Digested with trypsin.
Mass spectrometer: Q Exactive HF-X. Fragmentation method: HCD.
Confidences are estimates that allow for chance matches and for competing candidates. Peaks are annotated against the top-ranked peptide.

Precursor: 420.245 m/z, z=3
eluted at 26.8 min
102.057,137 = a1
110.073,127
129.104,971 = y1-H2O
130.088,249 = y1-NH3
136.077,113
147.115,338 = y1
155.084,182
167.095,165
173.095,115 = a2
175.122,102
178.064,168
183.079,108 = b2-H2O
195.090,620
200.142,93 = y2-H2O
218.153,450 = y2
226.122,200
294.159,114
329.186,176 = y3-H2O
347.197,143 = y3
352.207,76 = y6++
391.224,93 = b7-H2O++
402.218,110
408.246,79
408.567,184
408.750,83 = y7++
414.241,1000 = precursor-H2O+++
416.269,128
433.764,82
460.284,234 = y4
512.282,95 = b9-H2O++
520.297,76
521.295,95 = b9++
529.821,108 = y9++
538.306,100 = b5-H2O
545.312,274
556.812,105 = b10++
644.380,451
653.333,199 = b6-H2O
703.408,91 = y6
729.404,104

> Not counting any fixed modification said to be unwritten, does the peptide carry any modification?
No.

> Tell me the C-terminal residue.
K (lysine).

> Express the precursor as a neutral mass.
In daltons, 1257.713, from (m/z − 1.00728) × 3.

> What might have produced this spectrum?
EANKLDKLEAK
Confidence: 0.99
Other contenders: -

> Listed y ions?
y1, y2, y3, y4, y6, y7 and y9.

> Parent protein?
Uncharacterized protein (RAK27_00525, A0AAW9JUH6, Carnobacterium maltaromaticum), residues 55 to 65.

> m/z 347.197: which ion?
That's y3 at m/z 347.197, in other words the last 3 residues (EAK), charge 1+.